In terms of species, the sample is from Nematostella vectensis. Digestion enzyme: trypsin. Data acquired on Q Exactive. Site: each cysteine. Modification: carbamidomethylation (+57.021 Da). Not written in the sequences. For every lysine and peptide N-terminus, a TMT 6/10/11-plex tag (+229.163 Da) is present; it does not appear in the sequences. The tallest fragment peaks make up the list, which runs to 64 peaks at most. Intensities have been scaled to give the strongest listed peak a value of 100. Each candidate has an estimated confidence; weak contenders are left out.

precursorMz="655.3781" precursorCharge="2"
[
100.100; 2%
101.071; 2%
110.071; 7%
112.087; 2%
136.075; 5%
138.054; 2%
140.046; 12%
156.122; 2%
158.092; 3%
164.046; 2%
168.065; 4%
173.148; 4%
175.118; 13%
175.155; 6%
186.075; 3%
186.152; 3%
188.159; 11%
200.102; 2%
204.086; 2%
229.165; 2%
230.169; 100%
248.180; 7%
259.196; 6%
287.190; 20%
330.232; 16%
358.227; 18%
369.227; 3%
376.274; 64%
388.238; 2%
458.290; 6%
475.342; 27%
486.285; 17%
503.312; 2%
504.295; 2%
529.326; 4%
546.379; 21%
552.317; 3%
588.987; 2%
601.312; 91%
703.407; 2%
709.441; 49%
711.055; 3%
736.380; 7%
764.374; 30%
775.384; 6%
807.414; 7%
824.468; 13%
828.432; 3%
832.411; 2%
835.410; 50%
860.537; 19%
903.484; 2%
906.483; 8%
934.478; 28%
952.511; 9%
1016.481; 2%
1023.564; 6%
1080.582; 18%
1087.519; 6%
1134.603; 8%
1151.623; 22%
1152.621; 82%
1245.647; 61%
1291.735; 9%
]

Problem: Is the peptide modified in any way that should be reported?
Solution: Negative.

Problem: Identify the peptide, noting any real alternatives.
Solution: GAQDYAVK (99%)

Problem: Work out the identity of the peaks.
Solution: 101.071 is Imm-Q, 136.075 is Imm-Y, 200.102 is internal AQ, 230.169 is cleaved tag, 259.196 is a1, 287.190 is b1, 330.232 is a2, 358.227 is b2, 376.274 is y1, 458.290 is a3, 475.342 is y2, 486.285 is b3, 546.379 is y3, 601.312 is b4, 709.441 is y4, 736.380 is a5, 764.374 is b5, 807.414 is a6, 824.468 is y5, 835.410 is b6, 906.483 is a7, 934.478 is b7, 1023.564 is y7

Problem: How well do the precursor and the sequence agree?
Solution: With a calculated m/z of 655.3794, the error comes to -2.1 ppm.

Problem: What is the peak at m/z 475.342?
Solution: m/z 475.342 = y2; the last 2 residues (VK), charge 1+.

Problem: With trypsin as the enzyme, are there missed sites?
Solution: No, none.